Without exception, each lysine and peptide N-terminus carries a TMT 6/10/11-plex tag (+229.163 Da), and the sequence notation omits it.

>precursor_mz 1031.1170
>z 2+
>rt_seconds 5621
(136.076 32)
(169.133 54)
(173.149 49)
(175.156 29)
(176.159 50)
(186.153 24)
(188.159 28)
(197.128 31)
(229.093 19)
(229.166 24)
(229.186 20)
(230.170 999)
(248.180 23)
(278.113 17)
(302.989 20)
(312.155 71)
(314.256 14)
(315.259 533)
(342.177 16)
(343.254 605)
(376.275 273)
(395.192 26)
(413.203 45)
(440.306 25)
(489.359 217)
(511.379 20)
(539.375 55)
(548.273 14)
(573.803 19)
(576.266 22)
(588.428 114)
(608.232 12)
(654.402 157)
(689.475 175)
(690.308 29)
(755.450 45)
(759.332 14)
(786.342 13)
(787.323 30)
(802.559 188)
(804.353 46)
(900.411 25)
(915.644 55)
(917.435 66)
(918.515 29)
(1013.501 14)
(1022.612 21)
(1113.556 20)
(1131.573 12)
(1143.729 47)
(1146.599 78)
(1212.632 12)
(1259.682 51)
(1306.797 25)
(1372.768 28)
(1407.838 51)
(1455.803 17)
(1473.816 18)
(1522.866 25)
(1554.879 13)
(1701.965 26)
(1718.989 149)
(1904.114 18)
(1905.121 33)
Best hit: IPVDTYNNILTVLK
ID confidence: 0.99
Alternatives: n/a
Modified residues: only the fixed ones
Chemical formula: C90[13C]8H163N19[15N]2O26
Precursor mass error: -4.5 ppm
Bond coverage: 12 of 13
Observed mass: 2060.219 Da
Stretches of unproven order: none
Fragment ions: cleaved tag at 230.170 | b1 at 343.254 | a1 at 315.259 | y1 at 376.275 | y2 at 489.359 | y5 at 802.559 | y4 at 689.475 | b4 at 654.402 | y13 at 1718.989 | y3 at 588.428 | b8 at 1146.599 | internal-PVD at 312.155 | y6 at 915.644 | b3 at 539.375 | internal-PV-CO at 169.133 | y10 at 1407.838 | b9 at 1259.682 | y8 at 1143.729 | b5 at 755.450 | internal-PVDT at 413.203 | immonium Y at 136.076 | internal-PV at 197.128 | b6 at 918.515 | internal-PVDTYN at 690.308 | b10 at 1372.768 | y13-NH3 at 1701.965 | y11 at 1522.866 | y9 at 1306.797 | b2 at 440.306 | internal-PVDTY at 576.266 | precursor-NH3(2+) at 1022.612 | a3 at 511.379 | internal-NN at 229.093 | b11 at 1473.816 | internal-YN at 278.113 | b11-H2O at 1455.803 | internal-NNI at 342.177 | b12-H2O at 1554.879

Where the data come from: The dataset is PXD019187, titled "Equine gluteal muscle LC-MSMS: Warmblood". Sample species: Equus caballus. The sample: strain: Warmblood; material: gluteus medius muscle; mixed groups: myofibrillar myopathy and control horses in one TMT10 set; extract: RIPA buffer protein extract, tryptic peptides. The digesting enzyme was trypsin. Instrument | Q Exactive HF.